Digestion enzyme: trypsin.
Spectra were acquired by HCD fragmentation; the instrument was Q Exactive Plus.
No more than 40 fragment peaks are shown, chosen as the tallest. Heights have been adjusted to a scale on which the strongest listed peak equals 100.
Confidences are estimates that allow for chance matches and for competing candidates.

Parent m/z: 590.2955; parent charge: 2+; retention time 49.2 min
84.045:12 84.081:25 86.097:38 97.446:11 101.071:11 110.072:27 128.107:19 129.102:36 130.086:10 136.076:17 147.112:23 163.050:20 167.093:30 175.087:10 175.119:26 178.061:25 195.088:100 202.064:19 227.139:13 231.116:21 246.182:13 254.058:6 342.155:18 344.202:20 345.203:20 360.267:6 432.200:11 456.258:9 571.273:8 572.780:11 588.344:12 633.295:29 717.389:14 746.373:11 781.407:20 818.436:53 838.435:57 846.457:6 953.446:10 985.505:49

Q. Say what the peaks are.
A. 175.119 -> y1, 571.273 -> y4, 781.407 -> y6, 838.435 -> y7, 985.505 -> y8, 195.088 -> b2, 342.155 -> b3, 746.373 -> b7, 167.093 -> a2, 86.097 -> immonium L/I, 110.072 -> immonium H

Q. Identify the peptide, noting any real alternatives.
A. GHFGPIHC(cam)VR
Probability: 0.99
Other contenders: n/a

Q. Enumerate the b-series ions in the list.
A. b2, b3 and b7.

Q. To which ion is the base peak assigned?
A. The ion observed at m/z 195.088 is b2. It represents the first 2 residues (GH), charge 1+.

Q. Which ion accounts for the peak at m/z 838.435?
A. The peak at m/z 838.435 is y7: the last 7 residues (GPIHCVR), charge 1+.

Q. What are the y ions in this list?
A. y1, y4, y6, y7 and y8.